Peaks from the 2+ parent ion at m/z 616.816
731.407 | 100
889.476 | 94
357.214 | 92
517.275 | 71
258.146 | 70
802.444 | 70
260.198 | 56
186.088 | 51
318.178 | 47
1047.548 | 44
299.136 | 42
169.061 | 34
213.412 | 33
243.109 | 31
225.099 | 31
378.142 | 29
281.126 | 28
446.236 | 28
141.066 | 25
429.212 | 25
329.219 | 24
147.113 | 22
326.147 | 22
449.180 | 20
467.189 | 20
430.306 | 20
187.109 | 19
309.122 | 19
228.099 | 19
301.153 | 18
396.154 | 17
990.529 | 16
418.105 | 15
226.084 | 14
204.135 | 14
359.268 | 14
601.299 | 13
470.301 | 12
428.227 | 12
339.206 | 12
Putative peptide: ANGTSALTAQNGK
Match confidence: confident
Runners-up: none
Mods: none
Share of listed intensity explained: 65%
Bonds covered: 10 of 12
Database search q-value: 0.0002
Protein's organism: Homo sapiens
Labelled peaks: y1 (147.113) | y2 (204.135) | y3 (318.178) | y4 (446.236) | y5 (517.275) | y7 (731.407) | y8 (802.444) | y9 (889.476) | y10 (990.529) | y11 (1047.548) | b2 (186.088) | b3 (243.109) | y2-NH3 (187.109) | y3-NH3 (301.153) | y4-H2O (428.227) | y4-NH3 (429.212) | y6-NH3 (601.299) | b2-NH3 (169.061) | b3-H2O (225.099) | b3-NH3 (226.084) | b4-H2O (326.147) | int ALTA (357.214)

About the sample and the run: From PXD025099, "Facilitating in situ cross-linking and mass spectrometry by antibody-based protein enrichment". The biological material was derived from Homo sapiens. Digestion: trypsin. Fragmentation was carried out by HCD, with Q Exactive HF as the instrument.